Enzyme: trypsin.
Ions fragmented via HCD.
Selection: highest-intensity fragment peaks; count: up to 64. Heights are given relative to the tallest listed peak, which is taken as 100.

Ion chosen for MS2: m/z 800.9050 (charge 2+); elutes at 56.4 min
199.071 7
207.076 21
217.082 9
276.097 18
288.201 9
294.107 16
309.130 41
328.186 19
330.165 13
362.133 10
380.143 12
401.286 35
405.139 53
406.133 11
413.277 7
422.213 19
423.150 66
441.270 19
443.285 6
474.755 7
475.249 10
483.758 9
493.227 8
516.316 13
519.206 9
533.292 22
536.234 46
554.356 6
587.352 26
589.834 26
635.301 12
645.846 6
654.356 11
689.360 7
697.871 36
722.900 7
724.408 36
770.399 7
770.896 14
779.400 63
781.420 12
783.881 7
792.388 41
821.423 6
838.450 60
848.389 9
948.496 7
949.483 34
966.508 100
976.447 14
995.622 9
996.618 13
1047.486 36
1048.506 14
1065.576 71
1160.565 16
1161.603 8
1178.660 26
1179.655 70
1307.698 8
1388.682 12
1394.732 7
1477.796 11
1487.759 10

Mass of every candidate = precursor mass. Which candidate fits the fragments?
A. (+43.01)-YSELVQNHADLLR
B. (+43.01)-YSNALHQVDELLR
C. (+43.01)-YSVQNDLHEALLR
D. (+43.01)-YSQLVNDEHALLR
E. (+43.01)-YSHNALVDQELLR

Best fit: A
Matched ions (b and y): 21 for A, 8 for B, 8 for C, 9 for D and 8 for E.

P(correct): 99%
Ions assigned:
* 966.508 = y8
* 1065.576 = y9
* 423.150 = b3
* 838.450 = y7
* 405.139 = b3-H2O
* 536.234 = b4
* 792.388 = precursor-NH3++
* 724.408 = y6
* 697.871 = y12++
* 401.286 = y3
* 949.483 = y8-NH3
* 587.352 = y5
* 1178.660 = y10
* 589.834 = y10++
* 533.292 = y9++
* 207.076 = b1
* 276.097 = b2-H2O
* 294.107 = b2
* 330.165 = internal SEL
* 516.316 = y4
* 635.301 = b5
* 654.356 = y11++
* 475.249 = y8-NH3++
* 217.082 = internal SE
* 288.201 = y2
* 483.758 = y8++
* 1307.698 = y11
* 948.496 = y8-H2O
* 689.360 = y12-NH3++
* 199.071 = internal SE-H2O
* 1394.732 = y12
* 474.755 = y8-H2O++
* 821.423 = y7-NH3
* 645.846 = y11-NH3++